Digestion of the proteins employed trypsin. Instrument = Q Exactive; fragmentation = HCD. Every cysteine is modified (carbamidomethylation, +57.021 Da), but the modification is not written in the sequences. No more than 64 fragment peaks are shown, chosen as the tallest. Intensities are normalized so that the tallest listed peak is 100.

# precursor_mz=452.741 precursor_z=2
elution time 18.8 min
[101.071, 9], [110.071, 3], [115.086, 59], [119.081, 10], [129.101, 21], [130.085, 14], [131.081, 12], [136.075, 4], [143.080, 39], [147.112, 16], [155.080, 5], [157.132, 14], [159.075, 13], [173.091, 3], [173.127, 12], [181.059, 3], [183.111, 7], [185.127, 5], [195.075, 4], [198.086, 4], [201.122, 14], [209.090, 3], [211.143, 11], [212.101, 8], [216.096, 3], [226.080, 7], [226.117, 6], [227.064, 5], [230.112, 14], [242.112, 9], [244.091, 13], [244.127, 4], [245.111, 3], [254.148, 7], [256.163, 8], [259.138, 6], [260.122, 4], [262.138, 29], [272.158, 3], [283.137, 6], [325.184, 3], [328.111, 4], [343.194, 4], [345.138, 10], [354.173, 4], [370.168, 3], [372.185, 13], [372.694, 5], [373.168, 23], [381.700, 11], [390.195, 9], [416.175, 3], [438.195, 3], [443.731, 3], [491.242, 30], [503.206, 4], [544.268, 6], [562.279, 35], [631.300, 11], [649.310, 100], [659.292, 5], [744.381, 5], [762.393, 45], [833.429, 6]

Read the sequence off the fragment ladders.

The neutral mass is 903.467 Da for the 2+ precursor at m/z 452.741.

y ladder (C-terminus first), start = water + proton (19.018):
y1 147.112: +128.094 = K
y2 262.138: +115.026 = D
y3 390.195: +128.057 = Q
y4 491.242: +101.047 = T
y5 562.279: +71.037 = A
y6 649.310: +87.031 = S
y7 762.393: +113.083 = L/I
y8 833.429: +71.036 = A
Going from the last y ion to the whole peptide (MH+): 71.05 = A

Reading from the N-terminal end, the b series starts at a proton (1.007):
b2 143.080: +142.073 = perhaps A + A
b3 256.163: +113.083 = L/I
b4 343.194: +87.031 = S

Calculated mass 903.466 Da; matched peptide AALSATQDK. The ladders do not distinguish L from I.

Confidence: 99%
Peaks accounted for:
- 147.112: y1
- 262.138: y2
- 390.195: y3
- 491.242: y4
- 562.279: y5
- 649.310: y6
- 762.393: y7
- 381.700: y7^2
- 833.429: y8
- 143.080: b2
- 256.163: b3
- 343.194: b4
- 129.101: y1-H2O
- 130.085: y1-NH3
- 244.127: y2-H2O
- 245.111: y2-NH3
- 372.185: y3-H2O
- 373.168: y3-NH3
- 544.268: y5-H2O
- 631.300: y6-H2O
- 744.381: y7-H2O
- 372.694: y7-H2O^2
- 325.184: b4-H2O
- 115.086: a2
- 443.731: parent-H2O^2
- 131.081: int SA-CO
- 155.080: int AT-H2O
- 157.132: int AL-CO
- 159.075: int SA
- 173.091: int AT
- 173.127: int LS-CO
- 183.111: int LS-H2O
- 185.127: int AL
- 201.122: int LS
- 212.101: int TQ-H2O
- 216.096: int QD-CO
- 230.112: int TQ
- 242.112: int SAT-H2O
- 244.091: int QD
- 254.148: int ALS-H2O
- 260.122: int SAT
- 272.158: int ALS
- 345.138: int TQD
- 416.175: int ATQD
- 101.071: imm. Q